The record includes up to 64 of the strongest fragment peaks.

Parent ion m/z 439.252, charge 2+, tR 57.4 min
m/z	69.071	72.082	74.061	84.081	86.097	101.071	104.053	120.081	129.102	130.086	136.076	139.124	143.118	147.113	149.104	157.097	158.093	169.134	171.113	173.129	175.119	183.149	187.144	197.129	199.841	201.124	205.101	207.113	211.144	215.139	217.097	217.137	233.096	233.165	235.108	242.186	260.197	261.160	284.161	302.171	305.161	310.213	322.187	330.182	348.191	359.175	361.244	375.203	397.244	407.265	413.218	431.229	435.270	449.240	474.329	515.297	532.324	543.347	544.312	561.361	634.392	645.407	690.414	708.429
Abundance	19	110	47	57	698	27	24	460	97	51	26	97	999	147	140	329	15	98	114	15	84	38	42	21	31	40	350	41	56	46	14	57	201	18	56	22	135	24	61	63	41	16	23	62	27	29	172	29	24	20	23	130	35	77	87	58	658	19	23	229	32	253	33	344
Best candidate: TMLPLFR
How sure: 99%
Elemental formula: C41H68N10O9S
Explained intensity: 40%
Fragment ions: 175.119 [y(1)], 322.187 [y(2)], 435.270 [y(3)], 532.324 [y(4)], 645.407 [y(5)], 233.096 [b(2)], 158.093 [y(1)-17], 305.161 [y(2)-17], 515.297 [y(4)-17], 74.061 [a(1)], 205.101 [a(2)], 86.097 [L/I immonium], 104.053 [M immonium], 120.081 [F immonium]
Apparently also in the isolation window: GIFSITLK/2 at m/z 439.77, with 147.113 [y(1)], 171.113 [b(2)], 260.197 [y(2)], 361.244 [y(3)], 474.329 [y(4)], 561.361 [y(5)], 708.429 [y(6)]

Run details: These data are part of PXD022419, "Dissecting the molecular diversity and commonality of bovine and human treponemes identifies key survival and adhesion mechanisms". Sample conditions: organism: Treponema phagedenis; material: cell pellet. Enzymatic digestion was performed using trypsin. Mass spectrometer used: Q Exactive.